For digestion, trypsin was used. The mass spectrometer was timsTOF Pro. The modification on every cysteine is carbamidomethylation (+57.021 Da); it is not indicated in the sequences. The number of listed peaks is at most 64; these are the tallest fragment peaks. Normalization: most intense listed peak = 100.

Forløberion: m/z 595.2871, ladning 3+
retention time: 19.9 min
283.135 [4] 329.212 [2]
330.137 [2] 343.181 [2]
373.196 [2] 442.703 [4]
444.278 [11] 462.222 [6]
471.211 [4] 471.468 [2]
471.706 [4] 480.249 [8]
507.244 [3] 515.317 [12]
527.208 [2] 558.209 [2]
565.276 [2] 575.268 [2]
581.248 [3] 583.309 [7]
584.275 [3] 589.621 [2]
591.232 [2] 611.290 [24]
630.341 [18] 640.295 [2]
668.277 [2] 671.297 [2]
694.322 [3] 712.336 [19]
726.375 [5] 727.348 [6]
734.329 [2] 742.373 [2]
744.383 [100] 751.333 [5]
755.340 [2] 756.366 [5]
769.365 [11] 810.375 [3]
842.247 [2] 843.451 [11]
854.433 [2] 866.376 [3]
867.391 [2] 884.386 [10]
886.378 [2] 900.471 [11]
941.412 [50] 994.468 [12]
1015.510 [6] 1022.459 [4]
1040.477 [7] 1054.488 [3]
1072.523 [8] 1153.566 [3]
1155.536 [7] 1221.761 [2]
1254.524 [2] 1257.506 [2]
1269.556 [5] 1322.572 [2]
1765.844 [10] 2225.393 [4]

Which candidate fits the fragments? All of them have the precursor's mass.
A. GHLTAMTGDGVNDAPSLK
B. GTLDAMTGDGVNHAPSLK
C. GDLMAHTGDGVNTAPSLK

A
The b and y ions that match come to 18 for A, 3 for B and 3 for C.

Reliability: very high
Identified fragments: y7+ 744.383 | b10+ 941.412 | b6+ 611.290 | b7+ 712.336 | y6+ 630.341 | y5+ 515.317 | y4+ 444.278 | y8+ 843.451 | b8+ 769.365 | y9+ 900.471 | b9+ 884.386 | b5+ 480.249 | y11+ 1072.523 | b11+ 1040.477 | y12-H2O+ 1155.536 | y7-NH3+ 727.348 | y10+ 1015.510 | b13+ 1269.556 | y7-H2O+ 726.375 | b9++ 442.703 | b10++ 471.211 | b11-H2O+ 1022.459 | b7-H2O+ 694.322 | b17-H2O++ 810.375 | b9-H2O+ 866.376 | b14-H2O+ 1322.572 | prec-NH3+++ 589.621 | y3-H2O+ 329.212